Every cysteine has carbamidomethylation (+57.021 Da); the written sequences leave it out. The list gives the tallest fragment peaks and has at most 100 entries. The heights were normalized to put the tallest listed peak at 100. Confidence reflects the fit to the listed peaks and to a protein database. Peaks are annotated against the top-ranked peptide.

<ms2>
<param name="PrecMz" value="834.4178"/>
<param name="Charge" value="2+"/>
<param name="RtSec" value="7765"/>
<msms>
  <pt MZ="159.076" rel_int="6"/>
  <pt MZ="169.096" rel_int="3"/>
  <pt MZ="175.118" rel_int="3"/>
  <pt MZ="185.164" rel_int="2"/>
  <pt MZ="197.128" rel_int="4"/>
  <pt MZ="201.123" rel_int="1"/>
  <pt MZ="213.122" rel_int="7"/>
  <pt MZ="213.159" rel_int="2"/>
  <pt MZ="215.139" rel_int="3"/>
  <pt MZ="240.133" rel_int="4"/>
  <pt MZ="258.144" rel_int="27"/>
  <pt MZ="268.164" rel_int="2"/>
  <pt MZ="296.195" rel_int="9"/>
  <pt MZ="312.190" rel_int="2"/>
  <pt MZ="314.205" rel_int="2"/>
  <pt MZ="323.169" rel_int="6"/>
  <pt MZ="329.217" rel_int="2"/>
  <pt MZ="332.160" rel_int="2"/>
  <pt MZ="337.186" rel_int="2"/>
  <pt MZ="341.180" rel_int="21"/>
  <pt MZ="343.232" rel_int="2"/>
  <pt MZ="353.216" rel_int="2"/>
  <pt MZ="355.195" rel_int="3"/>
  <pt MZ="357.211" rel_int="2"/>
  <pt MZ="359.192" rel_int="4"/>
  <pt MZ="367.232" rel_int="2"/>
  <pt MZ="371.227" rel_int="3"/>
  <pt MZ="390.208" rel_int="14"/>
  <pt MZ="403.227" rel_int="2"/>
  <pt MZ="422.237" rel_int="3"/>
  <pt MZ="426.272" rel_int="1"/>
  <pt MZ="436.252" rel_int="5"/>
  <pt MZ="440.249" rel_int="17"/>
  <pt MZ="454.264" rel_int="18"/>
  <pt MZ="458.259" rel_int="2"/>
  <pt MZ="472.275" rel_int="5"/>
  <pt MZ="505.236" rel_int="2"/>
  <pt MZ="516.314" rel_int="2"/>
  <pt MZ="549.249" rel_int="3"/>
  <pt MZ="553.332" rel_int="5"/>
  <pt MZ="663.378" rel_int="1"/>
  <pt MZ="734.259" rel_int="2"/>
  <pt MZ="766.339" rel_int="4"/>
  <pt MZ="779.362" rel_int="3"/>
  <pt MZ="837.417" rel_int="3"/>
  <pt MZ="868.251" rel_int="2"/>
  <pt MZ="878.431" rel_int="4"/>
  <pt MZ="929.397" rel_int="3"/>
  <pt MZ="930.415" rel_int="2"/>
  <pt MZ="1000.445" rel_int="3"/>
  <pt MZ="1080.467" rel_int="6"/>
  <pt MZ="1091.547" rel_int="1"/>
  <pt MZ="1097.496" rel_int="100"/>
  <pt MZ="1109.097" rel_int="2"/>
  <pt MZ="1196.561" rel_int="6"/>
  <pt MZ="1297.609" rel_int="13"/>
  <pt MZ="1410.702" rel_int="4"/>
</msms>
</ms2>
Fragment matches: 159.08 b2+, 169.10 PA internal, 175.12 y1+, 185.16 VI-CO internal, 197.13 VP internal, 201.12 TV internal, 213.16 VI internal, 215.14 IT internal, 240.13 b3-H2O+, 258.14 b3+, 268.16 VPA internal, 296.20 VIT-H2O internal, 314.21 VIT internal, 332.16 PAY internal, 343.23 a4+, 353.22 b4-H2O+, 371.23 b4+, 390.21 y3+, 454.26 b5-H2O+, 472.28 b5+, 505.24 y4+, 549.25 y9++, 553.33 b6-H2O+, 766.34 y6+, 1000.45 y8+, 1080.47 y9-NH3+, 1097.50 y9+, 1196.56 y10+, 1297.61 y11+, 1410.70 y12+
Potential peptides: {"SAVITVPAYFNDSQR": "probable"}
PTMs: none | Elemental formula: C74H114N20O24 | Calculated mass: 1666.8315 Da | Precursor error: -6.3 ppm | Explained intensity: 72% | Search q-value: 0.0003 | Precursor neutral mass: 1666.821 Da | Stretches of unproven order: S1-A2, A8-Y9, F10-N11, S13-Q14

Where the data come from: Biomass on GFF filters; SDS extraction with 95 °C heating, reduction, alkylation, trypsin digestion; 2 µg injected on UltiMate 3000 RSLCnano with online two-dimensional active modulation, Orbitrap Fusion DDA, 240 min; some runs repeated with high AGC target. Experimental condition: organism: marine phytoplankton community (marine metagenome); material: seawater particulate biomass on GFF filter; setting: coastal Antarctic surface ocean, shipboard incubation; treatment: unamended control. The sample was digested using trypsin. Which instrument? Orbitrap Fusion.